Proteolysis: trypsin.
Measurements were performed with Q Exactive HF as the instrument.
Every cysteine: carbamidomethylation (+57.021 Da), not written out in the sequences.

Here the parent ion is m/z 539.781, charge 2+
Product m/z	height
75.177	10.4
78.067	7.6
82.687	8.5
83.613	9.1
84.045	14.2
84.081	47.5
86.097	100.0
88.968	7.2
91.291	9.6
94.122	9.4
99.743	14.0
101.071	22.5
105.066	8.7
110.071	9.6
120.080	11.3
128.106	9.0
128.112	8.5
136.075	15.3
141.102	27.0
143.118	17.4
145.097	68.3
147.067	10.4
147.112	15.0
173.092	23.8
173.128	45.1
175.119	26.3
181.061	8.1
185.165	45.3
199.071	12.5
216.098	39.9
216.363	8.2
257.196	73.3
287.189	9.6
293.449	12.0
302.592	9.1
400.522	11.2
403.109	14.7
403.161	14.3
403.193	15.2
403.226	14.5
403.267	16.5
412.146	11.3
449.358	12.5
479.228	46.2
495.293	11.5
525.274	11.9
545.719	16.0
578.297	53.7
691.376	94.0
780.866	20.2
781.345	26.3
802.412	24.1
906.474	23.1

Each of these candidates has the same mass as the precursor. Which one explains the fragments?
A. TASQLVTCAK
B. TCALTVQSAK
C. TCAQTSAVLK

A, i.e. TASQLVTCAK.

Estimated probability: 99%
Peak labels: 86.097 imm L/I | 691.376 y6 | 145.097 a2 | 578.297 y5 | 84.081 imm K-NH3 | 479.228 y4 | 802.412 y7-NH3 | 173.092 b2 | 906.474 y8 | 101.071 imm Q | 147.112 y1 | 84.045 imm Q-NH3